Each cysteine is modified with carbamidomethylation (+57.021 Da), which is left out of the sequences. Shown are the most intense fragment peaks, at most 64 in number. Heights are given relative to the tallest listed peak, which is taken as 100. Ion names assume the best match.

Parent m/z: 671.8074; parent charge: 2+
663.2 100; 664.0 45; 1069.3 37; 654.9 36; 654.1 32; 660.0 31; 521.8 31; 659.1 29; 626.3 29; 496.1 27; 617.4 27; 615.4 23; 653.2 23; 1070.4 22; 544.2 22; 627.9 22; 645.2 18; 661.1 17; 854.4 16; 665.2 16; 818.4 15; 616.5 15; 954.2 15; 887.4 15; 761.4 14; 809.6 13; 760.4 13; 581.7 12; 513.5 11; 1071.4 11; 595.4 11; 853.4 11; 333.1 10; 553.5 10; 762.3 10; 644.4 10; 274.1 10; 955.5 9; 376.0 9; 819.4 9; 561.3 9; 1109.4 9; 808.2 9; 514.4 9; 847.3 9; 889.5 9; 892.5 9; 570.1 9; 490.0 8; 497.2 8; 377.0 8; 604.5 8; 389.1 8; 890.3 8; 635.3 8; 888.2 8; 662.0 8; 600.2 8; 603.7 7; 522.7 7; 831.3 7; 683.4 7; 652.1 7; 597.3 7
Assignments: 274.1 b2, 333.1 y2, 389.1 b3, 490.0 b4, 496.1 y3, 497.2 y3+i, 595.4 y4, 615.4 y10²⁺, 847.3 b8, 853.4 y7, 954.2 y8, 1069.3 y9, 1070.4 y9+i
Top candidate: LCDTGNSVYWK (prob. 99%)
Formula: C59H87N15O19S; Error: -1.6 ppm; Share of listed intensity explained: 19%; Bonds covered: 7 of 10; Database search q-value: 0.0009; Observed mass: 1341.600 Da; Order not fixed by the main ion series: G5-S7, W10-K11

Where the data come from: Digest: trypsin. The technique used to fragment the peptides was CID. Fragment tolerance: 0.5 m/z.